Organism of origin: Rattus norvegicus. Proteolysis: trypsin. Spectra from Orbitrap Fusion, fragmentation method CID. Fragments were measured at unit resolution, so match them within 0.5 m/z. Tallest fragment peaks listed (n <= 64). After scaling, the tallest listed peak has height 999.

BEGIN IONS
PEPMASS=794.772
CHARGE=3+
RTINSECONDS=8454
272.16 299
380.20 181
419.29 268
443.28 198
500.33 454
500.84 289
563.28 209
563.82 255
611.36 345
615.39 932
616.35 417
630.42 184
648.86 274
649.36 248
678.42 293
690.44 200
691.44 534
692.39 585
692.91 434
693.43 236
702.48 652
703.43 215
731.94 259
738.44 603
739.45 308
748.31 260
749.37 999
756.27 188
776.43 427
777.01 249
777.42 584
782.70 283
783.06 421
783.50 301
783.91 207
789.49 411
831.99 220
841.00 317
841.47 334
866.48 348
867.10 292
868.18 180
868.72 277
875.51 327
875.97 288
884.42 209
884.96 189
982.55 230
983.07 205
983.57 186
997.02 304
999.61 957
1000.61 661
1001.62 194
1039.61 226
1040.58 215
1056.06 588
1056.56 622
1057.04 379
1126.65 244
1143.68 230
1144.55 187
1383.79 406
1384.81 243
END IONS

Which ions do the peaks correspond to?
y2 at 272.16, y3 at 419.29, y5 at 615.39, y6 at 702.48, y7 at 789.49, y9 at 999.61, y11 at 1143.68, b5 at 738.44, b8 at 1039.61, b9 at 1126.65, b11^2+ at 648.86, b12 at 1383.79, b12^2+ at 692.39, b15^2+ at 841.00, b16^2+ at 884.42, b19^2+ at 1056.06, b10-H2O^2+ at 611.36, b13-H2O^2+ at 731.94, b15-H2O^2+ at 831.99, b16-H2O^2+ at 875.51, y4-H2O or y9^2+ at 500.33, b18^2+ or y9-NH3 at 982.55, y5 isotope at 616.35, y6 isotope at 703.43, b5 isotope at 739.45, y9 isotope at 1000.61, y11 isotope at 1144.55, b12 isotope at 1384.81

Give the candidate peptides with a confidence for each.
(itraq8)-TFGGAPGFSLGSPLSSPVFPR
Match confidence: near certain

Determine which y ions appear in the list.
y2, y3, y5, y6, y7, y9 and y11.

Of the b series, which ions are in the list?
b5, b8, b9, b11, b12, b15, b16 and b19.

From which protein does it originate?
Desmin (Des, P48675), residues 17 to 37.

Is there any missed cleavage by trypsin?
There are none.